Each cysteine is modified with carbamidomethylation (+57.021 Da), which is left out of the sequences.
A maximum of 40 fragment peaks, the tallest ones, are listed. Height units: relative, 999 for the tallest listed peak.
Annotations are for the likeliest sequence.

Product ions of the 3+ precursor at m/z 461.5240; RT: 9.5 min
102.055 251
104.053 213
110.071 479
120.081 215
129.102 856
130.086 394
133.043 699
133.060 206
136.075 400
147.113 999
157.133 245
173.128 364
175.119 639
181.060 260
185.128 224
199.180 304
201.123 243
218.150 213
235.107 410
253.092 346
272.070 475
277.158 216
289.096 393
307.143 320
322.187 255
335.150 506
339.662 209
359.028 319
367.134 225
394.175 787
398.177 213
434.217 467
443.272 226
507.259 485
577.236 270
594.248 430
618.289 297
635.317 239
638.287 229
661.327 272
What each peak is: 110.071 [imm(H)]; 133.043 [imm(C(cam))]; 136.075 [imm(Y)]; 175.119 [y1]; 253.092 [b2]; 335.150 [y2]; 367.134 [b3]; 434.217 [y3]; 594.248 [y4]
Top hit: DHNYGTTCVCR
Est. probability: 0.99
Calculated mass: 1381.5503 Da | Precursor error: -0.1 ppm | Matched intensity: 28% | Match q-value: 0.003 | From protein: (thale cress) hypothetical protein (At4g21110, A0A384L3G1) | Position in protein: 110-120 | Protein's organism: Arabidopsis thaliana | Precursor neutral mass: 1381.550 Da | Order not fixed by the main ion series: D1-H2, Y4-T7

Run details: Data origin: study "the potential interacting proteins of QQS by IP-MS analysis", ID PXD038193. Sample: Arabidopsis thaliana. Recorded for this sample: material: anthers; time: flower stage 12-15; genotype: QQS overexpression (35S:QQS-GFP); extract: anti-GFP immunoprecipitation. Proteins were digested with trypsin. Fragmentation was carried out by HCD, with LTQ as the instrument.